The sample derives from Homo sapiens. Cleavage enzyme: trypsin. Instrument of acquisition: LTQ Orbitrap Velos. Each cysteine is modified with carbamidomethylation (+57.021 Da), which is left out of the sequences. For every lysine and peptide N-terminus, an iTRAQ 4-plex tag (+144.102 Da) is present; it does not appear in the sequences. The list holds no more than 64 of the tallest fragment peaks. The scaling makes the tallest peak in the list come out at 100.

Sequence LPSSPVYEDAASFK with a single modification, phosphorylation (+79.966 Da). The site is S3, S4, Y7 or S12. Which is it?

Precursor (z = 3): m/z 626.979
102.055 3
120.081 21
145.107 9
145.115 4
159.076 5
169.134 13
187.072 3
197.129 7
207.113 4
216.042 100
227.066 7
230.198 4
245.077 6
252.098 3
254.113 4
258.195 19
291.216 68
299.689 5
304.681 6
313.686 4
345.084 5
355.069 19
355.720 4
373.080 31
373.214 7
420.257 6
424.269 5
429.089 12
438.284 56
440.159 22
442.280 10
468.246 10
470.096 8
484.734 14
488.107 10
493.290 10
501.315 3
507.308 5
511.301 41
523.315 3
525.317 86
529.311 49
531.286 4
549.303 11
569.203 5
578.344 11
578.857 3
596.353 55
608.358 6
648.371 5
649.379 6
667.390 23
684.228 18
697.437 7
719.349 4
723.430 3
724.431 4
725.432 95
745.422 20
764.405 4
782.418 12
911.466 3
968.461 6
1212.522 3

The modification is on Y7: LPSSPVY(ph)EDAASFK. With the modification on Y7 there is a fit to b4 at 529.311 and b6 at 725.432; with it on S4 there is not. ion(s): b3 at 442.280, b4 at 529.311 and b6 at 725.432 | fits: Y7 | does not fit: S3. The observation of y3 at 525.317, y4 at 596.353 and y5 at 667.390 is consistent with Y7 and inconsistent with S12.

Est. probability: 99%
Peak identities: y1 = 291.216, y2 = 438.284, y3 = 525.317, y4 = 596.353, y5 = 667.390, y6 = 782.418, y7 = 911.466, b1 = 258.195, b3 = 442.280, b4 = 529.311, b6 = 725.432, b7 = 968.461, y3-H2O = 507.308, y4-H2O = 578.344, y5-H2O = 649.379, y6-H2O = 764.405, b3-H2O = 424.269, b4-H2O = 511.301, b5-H2O = 608.358, a1 = 230.198, a4 = 501.315, a6 = 697.437, AS internal = 159.076, PV-CO internal = 169.134, DA internal = 187.072, PV internal = 197.129, ED-H2O internal = 227.066, ED internal = 245.077, Y(ph)E-CO internal = 345.084, Y(ph)E-H2O internal = 355.069, Y(ph)E internal = 373.080, PVY(ph) internal = 440.159, PSSPV internal = 468.246, Y(ph)ED-H2O internal = 470.096, Y(ph)ED internal = 488.107, PVY(ph)E internal = 569.203, PVY(ph)ED internal = 684.228, immonium E = 102.055, immonium F = 120.081, immonium Y(ph) = 216.042